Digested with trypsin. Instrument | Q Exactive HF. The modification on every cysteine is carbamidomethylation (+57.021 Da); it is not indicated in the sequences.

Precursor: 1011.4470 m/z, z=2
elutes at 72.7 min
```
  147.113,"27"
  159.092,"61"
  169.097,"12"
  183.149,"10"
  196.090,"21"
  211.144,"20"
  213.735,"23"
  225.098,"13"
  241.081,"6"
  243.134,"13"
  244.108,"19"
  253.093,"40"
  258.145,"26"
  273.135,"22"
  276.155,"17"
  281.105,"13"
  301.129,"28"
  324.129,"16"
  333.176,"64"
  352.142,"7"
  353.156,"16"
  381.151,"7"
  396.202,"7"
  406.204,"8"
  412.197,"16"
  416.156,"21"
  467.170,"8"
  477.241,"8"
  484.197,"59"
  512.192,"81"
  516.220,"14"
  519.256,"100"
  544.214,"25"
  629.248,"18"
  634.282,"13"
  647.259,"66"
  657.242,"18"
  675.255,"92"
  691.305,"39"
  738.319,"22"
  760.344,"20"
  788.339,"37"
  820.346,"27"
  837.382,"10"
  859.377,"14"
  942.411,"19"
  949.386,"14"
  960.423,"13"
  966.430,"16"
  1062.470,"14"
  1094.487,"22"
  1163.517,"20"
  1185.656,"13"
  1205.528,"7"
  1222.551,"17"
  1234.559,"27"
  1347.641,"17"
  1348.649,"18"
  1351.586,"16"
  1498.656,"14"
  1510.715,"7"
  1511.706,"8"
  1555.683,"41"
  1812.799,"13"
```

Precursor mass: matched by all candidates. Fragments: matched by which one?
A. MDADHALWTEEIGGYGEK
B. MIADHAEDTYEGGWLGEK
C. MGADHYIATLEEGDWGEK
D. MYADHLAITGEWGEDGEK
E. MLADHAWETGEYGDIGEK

C fits best.

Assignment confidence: 99%
Matched peaks: 519.256 -> y_4; 675.255 -> b_6; 512.192 -> b_5; 647.259 -> a_6; 333.176 -> y_3; 159.092 -> immonium W; 484.197 -> a_5; 253.093 -> int. DH; 691.305 -> y_6; 788.339 -> b_7; 301.129 -> int. HY; 147.113 -> y_1; 820.346 -> y_7; 1234.559 -> y_11; 258.145 -> y_2-H2O; 273.135 -> int. HY-CO; 416.156 -> int. DHY; 760.344 -> a_7; 1163.517 -> y_10; 244.108 -> int. WG; 942.411 -> b_9-H2O; 1348.649 -> y_12 iso1; 657.242 -> b_6-H2O; 276.155 -> y_2; 1347.641 -> y_12; 324.129 -> int. ADH; 1062.470 -> y_9; 859.377 -> b_8; 949.386 -> y_8; 634.282 -> y_5; 225.098 -> int. DH-CO; 960.423 -> b_9; 243.134 -> int. LE; 1511.706 -> y_13 iso1; 381.151 -> int. GADH; 1510.715 -> y_13